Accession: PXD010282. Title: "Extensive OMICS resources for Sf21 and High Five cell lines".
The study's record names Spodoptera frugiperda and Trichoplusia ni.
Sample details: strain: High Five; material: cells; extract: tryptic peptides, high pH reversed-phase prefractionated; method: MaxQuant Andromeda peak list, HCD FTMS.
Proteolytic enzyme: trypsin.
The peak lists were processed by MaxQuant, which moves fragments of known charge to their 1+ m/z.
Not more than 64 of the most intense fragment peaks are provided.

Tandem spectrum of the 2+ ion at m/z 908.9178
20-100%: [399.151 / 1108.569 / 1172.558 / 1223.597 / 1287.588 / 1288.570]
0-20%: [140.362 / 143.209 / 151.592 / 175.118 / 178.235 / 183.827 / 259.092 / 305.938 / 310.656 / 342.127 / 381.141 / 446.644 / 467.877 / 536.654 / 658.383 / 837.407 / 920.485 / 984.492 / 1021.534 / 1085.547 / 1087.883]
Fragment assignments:
| m/z | ion |
|---|---|
| 175.118 | y1 +R |
| 837.407 | y7 |
| 984.492 | y8 +F |
| 1085.547 | y9 +T |
| 1172.558 | y10 +S |
| 1287.588 | y11 +D |
| 259.092 | b2 +EE |
| 920.485 | y8-64 |
| 1021.534 | y9-64 |
| 1108.569 | y10-64 |
| 1223.597 | y11-64 |
| 342.127 | b3-18 |
| 399.151 | b4-18 |
Candidates:
1. EETGIDSTFDSM[+15.9949]VTLR (prob. 0.90)
Modified residues: oxidation on M12; Molecular formula: C75H121N19O31S; Matched intensity: 71%; Bond coverage: 7 of 15; Protein match: Nudix hydrolase 8-like (LOC113492174, A0A7E5VAM1); Position in protein: 149-164; Taxon: Trichoplusia ni; Neutral mass: 1815.821 Da; Order not fixed by the main ion series: T3-I5, D10-L15